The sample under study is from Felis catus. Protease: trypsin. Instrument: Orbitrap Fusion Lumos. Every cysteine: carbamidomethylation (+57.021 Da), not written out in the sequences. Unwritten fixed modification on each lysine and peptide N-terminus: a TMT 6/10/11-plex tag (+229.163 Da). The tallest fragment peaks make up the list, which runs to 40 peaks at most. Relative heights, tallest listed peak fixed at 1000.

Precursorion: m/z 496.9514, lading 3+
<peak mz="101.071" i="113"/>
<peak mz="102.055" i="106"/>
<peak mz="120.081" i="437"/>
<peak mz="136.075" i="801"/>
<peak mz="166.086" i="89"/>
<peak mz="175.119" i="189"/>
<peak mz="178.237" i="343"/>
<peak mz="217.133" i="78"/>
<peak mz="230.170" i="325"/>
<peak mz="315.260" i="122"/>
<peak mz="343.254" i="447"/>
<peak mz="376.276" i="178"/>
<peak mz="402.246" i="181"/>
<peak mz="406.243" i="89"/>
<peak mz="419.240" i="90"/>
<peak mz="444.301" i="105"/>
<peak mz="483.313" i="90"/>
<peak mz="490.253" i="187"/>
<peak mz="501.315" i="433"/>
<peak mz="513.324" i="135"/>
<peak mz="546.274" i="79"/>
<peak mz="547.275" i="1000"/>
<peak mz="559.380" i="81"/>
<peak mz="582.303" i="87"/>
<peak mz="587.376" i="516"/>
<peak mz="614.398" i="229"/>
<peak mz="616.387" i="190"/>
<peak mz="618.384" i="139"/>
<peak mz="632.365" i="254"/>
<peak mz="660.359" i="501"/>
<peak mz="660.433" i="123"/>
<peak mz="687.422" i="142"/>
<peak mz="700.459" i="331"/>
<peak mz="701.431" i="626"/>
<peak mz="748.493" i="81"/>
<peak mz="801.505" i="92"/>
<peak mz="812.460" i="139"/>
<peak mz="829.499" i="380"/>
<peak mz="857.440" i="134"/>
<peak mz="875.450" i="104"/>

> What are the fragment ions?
{"175.119": "y1", "402.246": "y3", "501.315": "y4", "614.398": "y5", "701.431": "y6", "490.253": "b2", "547.275": "b3", "660.359": "b4", "875.450": "b6", "812.460": "y7-NH3", "406.243": "y7-H2O 2+", "857.440": "b6-H2O", "632.365": "a4", "101.071": "Q immonium", "102.055": "E immonium", "230.170": "cleaved tag"}

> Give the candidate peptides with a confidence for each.
1) MEGLQSLVNLR (prob. 0.99)